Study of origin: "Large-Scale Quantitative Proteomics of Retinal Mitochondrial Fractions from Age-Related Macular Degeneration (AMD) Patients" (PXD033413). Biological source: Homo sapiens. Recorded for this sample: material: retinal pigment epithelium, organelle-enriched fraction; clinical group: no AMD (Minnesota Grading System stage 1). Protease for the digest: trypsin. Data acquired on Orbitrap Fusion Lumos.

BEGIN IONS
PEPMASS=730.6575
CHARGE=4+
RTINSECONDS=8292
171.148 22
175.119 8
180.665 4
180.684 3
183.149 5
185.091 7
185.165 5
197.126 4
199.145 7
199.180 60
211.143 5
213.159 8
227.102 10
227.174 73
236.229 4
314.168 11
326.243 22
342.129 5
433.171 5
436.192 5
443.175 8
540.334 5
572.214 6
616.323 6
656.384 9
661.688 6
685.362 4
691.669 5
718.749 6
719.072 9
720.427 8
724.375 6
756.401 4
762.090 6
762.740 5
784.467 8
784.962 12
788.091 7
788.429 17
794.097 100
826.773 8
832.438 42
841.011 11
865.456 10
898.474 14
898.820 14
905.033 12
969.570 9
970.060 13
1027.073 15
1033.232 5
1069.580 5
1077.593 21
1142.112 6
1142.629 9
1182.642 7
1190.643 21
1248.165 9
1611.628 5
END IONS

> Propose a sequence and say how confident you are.
LLVVDPETDEQLQKLGVQVREELLR (0.99)

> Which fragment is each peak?
794.097 is y20(3+) | 227.174 is b2 | 199.180 is a2 | 832.438 is y21(3+) | 171.148 is int(VV-CO) | 326.243 is b3 | 1077.593 is y18(2+) | 1190.643 is y20(2+) | 1027.073 is y17(2+) | 898.474 is y23(3+) | 905.033 is y15(2+) | 784.962 is y13(2+) 13C | 314.168 is int(VVD) | 841.011 is y14(2+) | 865.456 is y22(3+) | 227.102 is int(PE) | 656.384 is y11(2+) | 969.570 is y16(2+) | 1248.165 is y21(2+) | 213.159 is int(LV) | 720.427 is y12(2+) | 784.467 is y13(2+) | 443.175 is int(DPET) | 175.119 is y1 | 199.145 is int(VV) | 572.214 is int(PETDE) | 1142.112 is y19(2+) | 540.334 is b5 | 185.165 is int(LV-CO) | 342.129 is int(DPE)

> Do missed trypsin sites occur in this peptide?
Missed cleavage count: 2; located after K14 and R20.

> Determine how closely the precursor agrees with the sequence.
theoretical_mz=730.6592; error=-2.3 ppm.